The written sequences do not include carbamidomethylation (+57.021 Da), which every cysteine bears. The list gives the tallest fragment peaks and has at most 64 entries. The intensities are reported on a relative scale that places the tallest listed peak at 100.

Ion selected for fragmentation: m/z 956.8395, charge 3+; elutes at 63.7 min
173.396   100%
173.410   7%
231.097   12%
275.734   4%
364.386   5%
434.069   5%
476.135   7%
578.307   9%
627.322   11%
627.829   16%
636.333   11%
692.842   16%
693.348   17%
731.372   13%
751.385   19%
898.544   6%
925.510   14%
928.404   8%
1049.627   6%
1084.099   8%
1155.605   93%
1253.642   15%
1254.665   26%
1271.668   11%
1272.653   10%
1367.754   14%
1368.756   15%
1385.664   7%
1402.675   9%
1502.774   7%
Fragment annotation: y2 = 231.10, y11²⁺ = 578.31, y12²⁺ = 627.83, y7 = 731.37, y9-H2O = 925.51, y11 = 1155.61, b13-H2O = 1253.64, y12 = 1254.67, b13 = 1271.67, y13 = 1367.75, y13 M+1 = 1368.76, b14-NH3 = 1385.66, b14 = 1402.68
Leading candidate: TGINGLSIADEVTMVIVPDLVTAATRPD, probability 90%
Modifications: none; Formula: C124H210N32O43S; Calculated mass: 2867.4950 Da; Mass error: +0.6 ppm; Intensity explained: 51%; Cleavages seen: 7 of 27; From protein: Phage tail sheath protein (FEAC_28460, A0A0D8FR14); Organism: Ferrimicrobium acidiphilum; Precursor neutral mass: 2867.497 Da; Specificity: one end was not made by the enzyme; Residues whose order the peaks leave open: T1-T13, P18-V21, T22-R26, P27-D28

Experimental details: The sample was sourced from Ferrimicrobium acidiphilum DSM 19497. The sample: run type: fraction series; strain: DSM 19497; material: cells; fraction: basic reverse phase fraction 02. Protease used: trypsin. Instrument: Orbitrap Fusion; fragmentation: HCD.